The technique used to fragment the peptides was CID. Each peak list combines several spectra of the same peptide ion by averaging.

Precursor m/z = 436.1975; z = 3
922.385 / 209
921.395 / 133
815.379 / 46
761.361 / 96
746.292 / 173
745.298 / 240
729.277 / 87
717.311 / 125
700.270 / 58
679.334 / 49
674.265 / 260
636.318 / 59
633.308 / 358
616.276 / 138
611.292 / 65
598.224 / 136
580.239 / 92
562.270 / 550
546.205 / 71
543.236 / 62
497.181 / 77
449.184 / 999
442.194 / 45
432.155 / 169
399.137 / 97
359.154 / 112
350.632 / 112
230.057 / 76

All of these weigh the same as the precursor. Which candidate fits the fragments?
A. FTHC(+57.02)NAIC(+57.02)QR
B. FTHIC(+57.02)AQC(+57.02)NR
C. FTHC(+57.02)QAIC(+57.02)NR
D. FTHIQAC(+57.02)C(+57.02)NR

C: FTHC(+57.02)QAIC(+57.02)NR.

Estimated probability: 0.99
Fragment assignments:
399.14: internal-THC(+57.02)
432.16: y3-NH3
449.18: y3
497.18: internal-HC(+57.02)QA
546.21: b4
562.27: y4
580.24: y9++
616.28: y5-NH3
633.31: y5
674.27: b5
717.31: a6
745.30: b6
746.29: b6 iso1
761.36: y6
921.40: y7